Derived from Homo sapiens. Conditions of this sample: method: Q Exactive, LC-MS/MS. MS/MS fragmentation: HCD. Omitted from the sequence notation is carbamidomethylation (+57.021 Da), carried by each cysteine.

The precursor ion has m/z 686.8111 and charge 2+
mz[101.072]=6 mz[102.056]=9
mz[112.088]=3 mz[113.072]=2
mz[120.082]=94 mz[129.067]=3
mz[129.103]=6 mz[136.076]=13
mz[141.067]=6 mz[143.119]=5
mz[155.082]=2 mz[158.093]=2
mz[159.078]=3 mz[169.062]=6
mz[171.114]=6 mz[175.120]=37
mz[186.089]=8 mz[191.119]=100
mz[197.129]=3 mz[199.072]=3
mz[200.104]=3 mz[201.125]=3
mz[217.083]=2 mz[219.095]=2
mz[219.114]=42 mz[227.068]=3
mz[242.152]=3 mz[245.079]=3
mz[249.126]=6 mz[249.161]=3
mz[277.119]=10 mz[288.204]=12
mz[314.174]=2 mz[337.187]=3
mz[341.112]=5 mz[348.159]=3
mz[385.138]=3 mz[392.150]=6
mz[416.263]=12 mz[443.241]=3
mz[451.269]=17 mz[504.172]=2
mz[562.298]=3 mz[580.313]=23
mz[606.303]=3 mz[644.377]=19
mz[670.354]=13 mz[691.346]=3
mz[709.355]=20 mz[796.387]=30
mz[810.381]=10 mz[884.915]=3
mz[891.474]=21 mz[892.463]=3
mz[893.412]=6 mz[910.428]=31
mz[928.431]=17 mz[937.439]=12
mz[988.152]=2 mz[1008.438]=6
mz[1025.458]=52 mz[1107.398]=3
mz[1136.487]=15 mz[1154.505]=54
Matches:
1) AFEDNSEEYIR, probability 99%
PTMs: none; Molecular formula: C59H85N15O23; Explained intensity: 75%; Cleavages seen: 9 of 10; Protein: Exportin-2 (CSE1L, P55060); Residues: 361-371; Organism: Homo sapiens
Assigned peaks:
191.119 a2
120.082 Imm-F
1154.505 y9
1025.458 y8
219.114 b2
175.120 y1
910.428 y7
796.387 y6
580.313 y4
709.355 y5
451.269 y3
1136.487 y9-H2O
136.076 Imm-Y
288.204 y2
277.119 internal FE
102.056 Imm-E
893.412 y7-NH3
249.126 internal FE-CO
1008.438 y8-NH3
392.150 internal FED
691.346 y5-H2O
562.298 y4-H2O
112.088 Imm-R-NH3
348.159 b3
227.068 internal ED-H2O
245.079 internal ED
199.072 internal SE-H2O
158.093 y1-NH3
217.083 internal SE